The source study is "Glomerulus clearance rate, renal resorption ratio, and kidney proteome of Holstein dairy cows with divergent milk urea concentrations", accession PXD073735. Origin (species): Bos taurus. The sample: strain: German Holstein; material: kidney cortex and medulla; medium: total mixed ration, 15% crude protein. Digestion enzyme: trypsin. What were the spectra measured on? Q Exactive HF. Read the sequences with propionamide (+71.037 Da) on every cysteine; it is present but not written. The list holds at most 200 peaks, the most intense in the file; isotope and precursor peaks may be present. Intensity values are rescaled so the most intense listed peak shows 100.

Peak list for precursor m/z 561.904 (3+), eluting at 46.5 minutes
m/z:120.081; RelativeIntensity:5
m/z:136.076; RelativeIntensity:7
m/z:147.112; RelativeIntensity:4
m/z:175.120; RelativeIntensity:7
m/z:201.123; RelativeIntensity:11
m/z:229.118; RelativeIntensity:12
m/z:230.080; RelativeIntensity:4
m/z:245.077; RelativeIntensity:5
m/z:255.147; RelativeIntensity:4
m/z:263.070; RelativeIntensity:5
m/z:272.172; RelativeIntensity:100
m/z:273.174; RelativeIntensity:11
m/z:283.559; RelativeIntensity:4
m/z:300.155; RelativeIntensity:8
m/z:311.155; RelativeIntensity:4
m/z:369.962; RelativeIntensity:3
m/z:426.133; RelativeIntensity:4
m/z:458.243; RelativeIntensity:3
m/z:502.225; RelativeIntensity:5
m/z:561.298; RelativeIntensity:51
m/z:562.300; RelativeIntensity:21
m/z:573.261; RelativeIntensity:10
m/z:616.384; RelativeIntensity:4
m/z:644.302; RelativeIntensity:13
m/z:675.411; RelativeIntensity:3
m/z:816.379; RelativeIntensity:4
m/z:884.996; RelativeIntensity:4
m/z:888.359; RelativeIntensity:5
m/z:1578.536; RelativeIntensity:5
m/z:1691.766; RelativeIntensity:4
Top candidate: VEAWYM[Oxidation]DEAADDPR, 0.99
Monoisotopic mass: 1682.6883 Da
Backbone bonds with an ion: 7 of 13
Protein match: Acireductone dioxygenase (ADI1, Q3ZBL1)
Neutral mass: 1682.690 Da
Marked peaks:
175.12,y1
272.17,y2
502.23,y4
573.26,y5
644.30,y6
229.12,b2
300.16,b3
255.15,y2-NH3
201.12,a2
245.08,int. DE
263.07,int. M[Oxidation]D
426.13,int. YM[Oxidation]D
136.08,imm Y
273.17,y2 iso1